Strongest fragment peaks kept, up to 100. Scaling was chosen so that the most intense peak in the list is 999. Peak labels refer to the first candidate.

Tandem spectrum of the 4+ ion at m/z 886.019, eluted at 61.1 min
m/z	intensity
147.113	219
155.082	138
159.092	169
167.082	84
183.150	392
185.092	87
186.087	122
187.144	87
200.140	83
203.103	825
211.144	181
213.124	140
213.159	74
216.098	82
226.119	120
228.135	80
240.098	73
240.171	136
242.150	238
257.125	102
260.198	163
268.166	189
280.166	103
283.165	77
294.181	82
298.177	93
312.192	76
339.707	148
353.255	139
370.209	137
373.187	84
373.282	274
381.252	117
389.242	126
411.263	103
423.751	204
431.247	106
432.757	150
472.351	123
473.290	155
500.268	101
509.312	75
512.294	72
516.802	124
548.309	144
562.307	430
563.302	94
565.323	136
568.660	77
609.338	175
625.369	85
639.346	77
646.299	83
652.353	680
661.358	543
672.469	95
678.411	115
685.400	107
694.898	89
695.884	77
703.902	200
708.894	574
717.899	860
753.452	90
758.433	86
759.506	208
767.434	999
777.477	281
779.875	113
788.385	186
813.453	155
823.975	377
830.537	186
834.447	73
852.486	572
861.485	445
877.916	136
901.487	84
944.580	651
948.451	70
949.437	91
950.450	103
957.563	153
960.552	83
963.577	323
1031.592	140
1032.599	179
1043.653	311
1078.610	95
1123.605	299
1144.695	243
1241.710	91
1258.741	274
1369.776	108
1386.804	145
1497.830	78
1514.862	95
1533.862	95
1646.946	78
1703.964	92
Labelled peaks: 147.11 -> y1 +K, 260.20 -> y2 +L, 373.28 -> y3 +L, 187.14 -> y3++, 472.35 -> y4 +V, 672.47 -> y6 +SL, 759.51 -> y7 +S, 830.54 -> y8 +A, 944.58 -> y9 +N, 1043.65 -> y10 +V, 1144.70 -> y11 +T, 1258.74 -> y12 +N, 1386.80 -> y13 +Q, 1514.86 -> y14 +Q, 565.32 -> b5, 283.17 -> b5++, 678.41 -> b6 +L, 339.71 -> b6++, 777.48 -> b7 +V, 389.24 -> b7++, 432.76 -> b8++ +S, 963.58 -> b9 +V, 1123.61 -> b10 +C[+57.0215], 562.31 -> b10++, 661.36 -> b12++ +PT, 717.90 -> b13++ +L, 1533.86 -> b14 +V, 767.43 -> b14++, 1646.95 -> b15 +L, 823.98 -> b15++, 1703.96 -> b16 +G, 852.49 -> b16++, 568.66 -> b16+++, 957.56 -> b18++ +PI, 1241.71 -> y12-NH3, 1369.78 -> y13-NH3, 1497.83 -> y14-NH3, 423.75 -> b8-H2O++, 473.29 -> b9-H2O++, 652.35 -> b12-H2O++, 708.89 -> b13-H2O++, 758.43 -> b14-H2O++, 155.08 -> GP internal, 183.15 -> PI-CO internal, 186.09 -> NA internal, 211.14 -> PI internal, 213.16 -> LV internal, 216.10 -> NT internal, 242.15 -> LQ internal, 257.13 -> QQ internal, 268.17 -> LGP internal, 294.18 -> PTL-H2O internal, 312.19 -> PTL internal, 370.21 -> LQQ internal, 381.25 -> LGPI internal, 411.26 -> PTLV internal
Proposed peptide: RTGLHLVSVC[+57.0215]PTLVLGPILQQNTVNASSLVLLK
Assignment confidence: 0.99
Modifications: carbamidomethylation on C10; Formula: C158H274N44O45S; Calculated mass: 3540.0225 Da; Share of listed intensity explained: 69%; Backbone bonds with an ion: 25 of 32; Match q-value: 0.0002

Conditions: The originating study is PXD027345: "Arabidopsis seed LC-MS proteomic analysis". Species: Arabidopsis thaliana. Conditions of this sample: strain: Columbia-0; material: germinating seeds; genotype: wild type; extract: total protein, chloroform/methanol precipitation, tryptic digest. Cleavage enzyme: trypsin. MS instrument: Q Exactive HF | fragmentation: HCD.